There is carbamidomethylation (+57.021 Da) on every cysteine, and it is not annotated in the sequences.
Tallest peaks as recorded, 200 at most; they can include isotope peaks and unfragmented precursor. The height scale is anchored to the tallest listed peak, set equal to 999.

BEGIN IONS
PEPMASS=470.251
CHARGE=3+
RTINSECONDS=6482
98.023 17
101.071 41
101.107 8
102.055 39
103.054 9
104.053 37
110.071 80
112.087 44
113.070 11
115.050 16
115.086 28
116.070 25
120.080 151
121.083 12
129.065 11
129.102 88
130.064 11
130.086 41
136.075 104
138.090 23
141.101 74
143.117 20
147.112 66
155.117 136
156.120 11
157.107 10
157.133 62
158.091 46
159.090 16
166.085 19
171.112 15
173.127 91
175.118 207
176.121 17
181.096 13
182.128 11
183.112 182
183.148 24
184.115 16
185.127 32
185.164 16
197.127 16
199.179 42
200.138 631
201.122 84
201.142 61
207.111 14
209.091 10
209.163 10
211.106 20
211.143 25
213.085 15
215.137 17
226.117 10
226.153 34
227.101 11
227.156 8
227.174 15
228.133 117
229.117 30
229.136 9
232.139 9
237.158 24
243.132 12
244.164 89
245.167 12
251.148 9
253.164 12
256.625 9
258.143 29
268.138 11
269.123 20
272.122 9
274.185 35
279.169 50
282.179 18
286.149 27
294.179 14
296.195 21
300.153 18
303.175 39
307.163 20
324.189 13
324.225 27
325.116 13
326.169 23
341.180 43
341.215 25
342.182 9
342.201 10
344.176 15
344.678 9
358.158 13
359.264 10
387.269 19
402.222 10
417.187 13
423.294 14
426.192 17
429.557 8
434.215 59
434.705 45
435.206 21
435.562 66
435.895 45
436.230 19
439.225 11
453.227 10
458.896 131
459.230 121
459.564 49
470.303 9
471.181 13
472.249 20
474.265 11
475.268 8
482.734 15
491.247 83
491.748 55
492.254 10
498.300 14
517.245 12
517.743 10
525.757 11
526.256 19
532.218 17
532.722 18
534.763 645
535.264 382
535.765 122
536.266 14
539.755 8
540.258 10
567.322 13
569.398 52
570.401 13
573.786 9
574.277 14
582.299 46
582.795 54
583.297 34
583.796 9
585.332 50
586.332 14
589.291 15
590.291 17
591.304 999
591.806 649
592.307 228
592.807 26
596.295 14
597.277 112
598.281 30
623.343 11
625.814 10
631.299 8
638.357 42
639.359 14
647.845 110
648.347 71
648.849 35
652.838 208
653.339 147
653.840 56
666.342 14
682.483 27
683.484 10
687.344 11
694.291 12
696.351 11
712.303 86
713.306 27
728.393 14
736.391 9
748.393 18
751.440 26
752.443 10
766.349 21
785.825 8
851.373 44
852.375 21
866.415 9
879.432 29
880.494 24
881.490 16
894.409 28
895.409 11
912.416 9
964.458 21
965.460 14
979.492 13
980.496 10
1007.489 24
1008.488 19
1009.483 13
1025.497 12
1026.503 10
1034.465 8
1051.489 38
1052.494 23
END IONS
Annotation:
- y1, 175.12
- y2, 303.18
- y3, 434.22
- y4, 597.28
- y5, 712.30
- y6++, 434.71
- y7++, 491.25
- y8++, 534.76
- y9++, 591.30
- y10++, 647.85
- b2, 228.13
- b3, 341.22
- y1-H2O, 157.11
- y1-NH3, 158.09
- y2-NH3, 286.15
- y3-NH3, 417.19
- y5-H2O, 694.29
- y6-NH3, 851.37
- y6-NH3++, 426.19
- y7-NH3, 964.46
- y7-NH3++, 482.73
- y8-NH3, 1051.49
- y8-H2O++, 525.76
- y9-H2O++, 582.30
- y9-NH3++, 582.80
- b2-NH3, 211.11
- b3-NH3, 324.19
- a2, 200.14
- int(LS-CO), 173.13
- int(LS-H2O), 183.11
- int(LL-CO), 199.18
- int(LS), 201.12
- int(LL), 227.17
- int(LSLR), 470.30
- int(SLRD), 472.25
- imm. Q, 101.07
- imm. M, 104.05
- imm. R-NH3, 112.09
- imm. Y, 136.08
- y1 13C, 176.12
- int(LS-H2O) 13C, 184.12
- a2 13C, 201.14
- b2 13C, 229.14
- y6++ 13C, 435.21
- y7++ 13C, 491.75
- y7++ 13C2, 492.25
- y8++ 13C, 535.26
- y8++ 13C2, 535.77
- y8++ 13C3, 536.27
- y9-NH3++ 13C, 583.30
- y9-NH3++ 13C2, 583.80
- y9++ 13C, 591.81
- y9++ 13C2, 592.31
- y9++ 13C3, 592.81
- y4 13C, 598.28
- y10++ 13C, 648.35
- y10++ 13C2, 648.85
- y5 13C, 713.31
- y6-NH3 13C, 852.38
- y7-NH3 13C, 965.46
- y8-NH3 13C, 1052.49
Suggested sequence: NLLSLRDYMQR [0.99]
Modifications: none; Elemental formula: C60H101N19O18S; Cleavages seen: 10 of 10; Neutral mass: 1407.731 Da; Residues the ladder does not order: none

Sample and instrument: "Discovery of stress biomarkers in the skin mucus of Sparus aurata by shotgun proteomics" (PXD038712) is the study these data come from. Sample species: Sparus aurata. Sample conditions: material: skin mucus; treatment: hypoxia. The digest was prepared with trypsin. MS used: Q Exactive.